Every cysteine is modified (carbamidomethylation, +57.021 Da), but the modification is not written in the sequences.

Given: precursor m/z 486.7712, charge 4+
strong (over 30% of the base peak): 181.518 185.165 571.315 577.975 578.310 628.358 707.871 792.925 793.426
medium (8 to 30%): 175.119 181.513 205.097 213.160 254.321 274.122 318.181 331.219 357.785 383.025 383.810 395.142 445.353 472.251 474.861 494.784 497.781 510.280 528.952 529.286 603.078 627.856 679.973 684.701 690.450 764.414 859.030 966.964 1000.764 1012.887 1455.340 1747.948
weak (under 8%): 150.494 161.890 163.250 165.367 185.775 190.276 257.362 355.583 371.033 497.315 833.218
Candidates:
1) LVFGLCLFHAVIQDRR (99%)
Mods: only the fixed ones
Calculated monoisotopic mass: 1943.0564 Da
Bond coverage: 9 of 15
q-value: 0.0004
Protein: Uncharacterized protein (CHLRE_09g392282v5, A0A2K3DE97)
Taxon: Chlamydomonas reinhardtii
Measured neutral mass: 1943.056 Da
Order taken from the database: L1-V2, H9-D14
Labelled peaks: [(175.119, "y1 +R"), (331.219, "y2 +R"), (497.781, "y8++"), (571.315, "y9++ +F"), (627.856, "y10++ +L"), (707.871, "y11++ +C"), (472.251, "y11+++"), (764.414, "y12++ +L"), (792.925, "y13++ +G"), (528.952, "y13+++"), (577.975, "y14+++ +F"), (213.160, "b2 +LV"), (185.165, "a2"), (205.097, "FG internal"), (274.122, "LC internal"), (318.181, "FGL internal"), (529.286, "y13+++ iso1"), (578.310, "y14+++ iso1"), (628.358, "y10++ iso1"), (793.426, "y13++ iso1")]

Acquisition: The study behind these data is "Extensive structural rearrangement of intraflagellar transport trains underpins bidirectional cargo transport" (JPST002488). The sample material stems from Chlamydomonas reinhardtii. The study determines the structure of retrograde intraflagellar transport trains in Chlamydomonas cilia using cryo-electron tomography and in situ cross-linking mass spectrometry. Cilia from a temperature-sensitive dynein-2 mutant, shifted to the restrictive temperature to enrich retrograde trains, were cross-linked with DSSO during deciliation. Size-exclusion fractions of the digest were analysed by LC-MS in two independent preparations. Conditions of this sample: strain: CC-4422 (dhc1b-3, mt+); genotype: dhc1b-3 temperature-sensitive dynein-2 heavy chain mutant; material: cilia; treatment: 34 °C for 10 hours, in situ DSSO cross-linking; medium: Tris-acetate-phosphate (TAP); extract: DSSO cross-linked peptides, size exclusion chromatography fraction; fraction: SEC C4. Proteolysis was carried out with trypsin. Source instrument: Orbitrap Eclipse.